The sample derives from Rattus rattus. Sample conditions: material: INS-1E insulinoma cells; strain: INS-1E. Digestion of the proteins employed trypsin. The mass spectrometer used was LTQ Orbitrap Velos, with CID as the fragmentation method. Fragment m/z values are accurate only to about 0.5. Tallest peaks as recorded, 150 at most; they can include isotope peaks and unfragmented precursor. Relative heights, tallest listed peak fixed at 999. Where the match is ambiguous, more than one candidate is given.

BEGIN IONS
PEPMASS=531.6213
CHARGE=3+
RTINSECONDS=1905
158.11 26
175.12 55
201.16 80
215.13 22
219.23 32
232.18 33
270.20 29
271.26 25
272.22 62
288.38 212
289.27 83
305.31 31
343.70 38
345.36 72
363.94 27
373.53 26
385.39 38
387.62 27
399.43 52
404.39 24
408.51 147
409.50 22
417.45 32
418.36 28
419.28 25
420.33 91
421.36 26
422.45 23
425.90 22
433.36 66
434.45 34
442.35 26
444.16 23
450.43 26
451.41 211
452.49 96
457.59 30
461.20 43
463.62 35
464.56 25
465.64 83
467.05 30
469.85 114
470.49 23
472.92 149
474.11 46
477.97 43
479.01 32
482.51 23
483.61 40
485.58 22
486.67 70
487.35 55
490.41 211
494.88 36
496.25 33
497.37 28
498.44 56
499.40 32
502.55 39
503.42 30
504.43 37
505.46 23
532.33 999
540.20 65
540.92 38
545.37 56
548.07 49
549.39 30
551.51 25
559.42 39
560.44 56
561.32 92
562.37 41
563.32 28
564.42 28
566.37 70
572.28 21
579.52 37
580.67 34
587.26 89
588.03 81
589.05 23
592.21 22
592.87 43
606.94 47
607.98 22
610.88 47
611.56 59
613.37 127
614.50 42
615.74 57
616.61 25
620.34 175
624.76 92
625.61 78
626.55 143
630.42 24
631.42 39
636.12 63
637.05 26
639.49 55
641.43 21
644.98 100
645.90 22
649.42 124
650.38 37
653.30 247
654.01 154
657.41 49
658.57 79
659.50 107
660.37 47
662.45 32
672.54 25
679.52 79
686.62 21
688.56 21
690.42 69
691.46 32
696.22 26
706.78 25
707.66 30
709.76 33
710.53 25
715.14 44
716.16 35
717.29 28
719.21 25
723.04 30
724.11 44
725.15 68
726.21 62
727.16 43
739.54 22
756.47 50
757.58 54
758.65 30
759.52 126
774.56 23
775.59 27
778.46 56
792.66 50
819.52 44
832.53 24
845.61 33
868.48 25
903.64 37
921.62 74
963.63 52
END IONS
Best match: [+304.2054]-DRVVEESELGR
Posterior probability: 0.99
Other contenders: none found
Elemental formula: C59[13C]7H113N20[15N]O24
Calculated mass: 1591.8473 Da
Share of listed intensity explained: 10%
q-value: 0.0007
Protein: Complement component C9 (C9, Q62930)
Protein positions: 142-152
Stretches of unproven order: R2-V4
Peak assignments: 175.12 = y1, 232.18 = y2, 345.36 = y3, 420.33 = b1, 421.36 = b1+i, 560.44 = b7²⁺, 561.32 = y5, 562.37 = y5+i, 587.26 = y10²⁺, 624.76 = b8²⁺, 690.42 = y6, 691.46 = y6+i, 774.56 = b4, 819.52 = y7, 903.64 = b5